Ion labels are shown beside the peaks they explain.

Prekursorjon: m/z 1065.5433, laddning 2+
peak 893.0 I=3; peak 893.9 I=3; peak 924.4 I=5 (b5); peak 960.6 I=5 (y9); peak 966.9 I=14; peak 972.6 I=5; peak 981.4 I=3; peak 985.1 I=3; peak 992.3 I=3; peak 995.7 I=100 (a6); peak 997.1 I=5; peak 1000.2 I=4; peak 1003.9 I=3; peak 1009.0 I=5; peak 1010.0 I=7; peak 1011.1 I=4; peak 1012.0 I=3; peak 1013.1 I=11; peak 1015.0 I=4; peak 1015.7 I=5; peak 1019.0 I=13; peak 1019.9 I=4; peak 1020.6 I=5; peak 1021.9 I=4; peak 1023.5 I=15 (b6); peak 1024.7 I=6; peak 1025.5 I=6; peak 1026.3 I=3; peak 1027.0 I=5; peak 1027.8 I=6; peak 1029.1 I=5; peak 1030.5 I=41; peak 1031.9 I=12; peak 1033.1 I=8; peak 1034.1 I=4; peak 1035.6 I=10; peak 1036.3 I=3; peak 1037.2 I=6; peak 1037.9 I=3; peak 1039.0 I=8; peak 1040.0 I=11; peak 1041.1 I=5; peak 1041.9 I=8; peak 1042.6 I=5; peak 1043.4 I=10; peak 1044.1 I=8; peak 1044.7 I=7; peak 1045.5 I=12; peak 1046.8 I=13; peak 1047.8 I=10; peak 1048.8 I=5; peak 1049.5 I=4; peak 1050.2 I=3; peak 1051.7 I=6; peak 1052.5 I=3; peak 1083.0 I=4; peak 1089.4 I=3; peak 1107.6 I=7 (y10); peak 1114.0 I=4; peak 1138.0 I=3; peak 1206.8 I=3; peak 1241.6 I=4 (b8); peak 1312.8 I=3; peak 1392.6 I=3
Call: [+229.1629]-YGQC[+57.0215]WVFAAVAC[+57.0215]TVLR
Estimated confidence: highly likely
Alternatives: none
Matched intensity: 27%
Backbone bonds with an ion: 4 of 15
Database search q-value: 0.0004
Organism: Homo sapiens
Measured neutral mass: 2129.072 Da
Order taken from the database: Y1-W5, A9-R16

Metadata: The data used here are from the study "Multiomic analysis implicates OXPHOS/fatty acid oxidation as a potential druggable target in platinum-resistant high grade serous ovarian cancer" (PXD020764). This sample is of Homo sapiens origin. Digestion: trypsin. Acquisition details: instrument Orbitrap Fusion, fragmentation CID. Fragment tolerance: 0.5 m/z.